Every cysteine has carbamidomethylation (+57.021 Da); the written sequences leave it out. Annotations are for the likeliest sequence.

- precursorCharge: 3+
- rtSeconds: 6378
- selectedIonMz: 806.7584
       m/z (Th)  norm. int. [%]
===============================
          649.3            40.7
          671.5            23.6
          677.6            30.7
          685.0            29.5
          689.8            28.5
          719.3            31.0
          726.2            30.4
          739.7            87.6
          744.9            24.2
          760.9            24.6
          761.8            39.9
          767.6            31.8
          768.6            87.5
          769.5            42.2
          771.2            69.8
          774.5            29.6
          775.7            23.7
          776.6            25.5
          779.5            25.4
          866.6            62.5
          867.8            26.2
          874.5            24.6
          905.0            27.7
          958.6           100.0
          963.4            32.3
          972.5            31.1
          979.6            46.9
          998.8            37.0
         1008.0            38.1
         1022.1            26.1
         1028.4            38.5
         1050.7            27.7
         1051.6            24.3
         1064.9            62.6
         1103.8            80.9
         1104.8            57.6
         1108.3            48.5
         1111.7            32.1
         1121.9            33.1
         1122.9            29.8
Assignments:
y7+ 779.5
y8+ +S 866.6
y9+ +I 979.6
y10+ +A 1050.7
y11+ +A 1121.9
y14++ +AN[Deamidated]A 689.8
y17++ +LQQ 874.5
b6+ 671.5
b10+ 1111.7
b13++ +N[Deamidated]AA 685.0
b18++ 958.6
b19++ +V 1008.0
b20++ +L 1064.9
b21++ +S 1108.3
y8+ isotope 867.8
y11+ isotope 1122.9
What it could be:
1. INVNTELQQAN[Deamidated]AAAISEFVLSGK - about even
2. INVNTELQQ[Deamidated]ANAAAISEFVLSGK - less likely
3. INVNTELQ[Deamidated]QANAAAISEFVLSGK - less likely
4. IN[Deamidated]VNTELQQANAAAISEFVLSGK - less likely
The site of the modification is ambiguous.
Measured neutral mass: 2417.253 Da

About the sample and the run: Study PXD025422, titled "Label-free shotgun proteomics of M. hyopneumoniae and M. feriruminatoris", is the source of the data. The study covers Mesomycoplasma hyopneumoniae 232 and Mycoplasma feriruminatoris. Sample details: strain: 232; material: cells; medium: Hayflick medium without glucose with 0.5% sodium pyruvate; time: 48 h growth. The digesting enzyme was trypsin. The mass spectrometer used was LTQ Orbitrap Velos, with CID as the fragmentation method. MS2 resolution: low (0.5 m/z tolerance).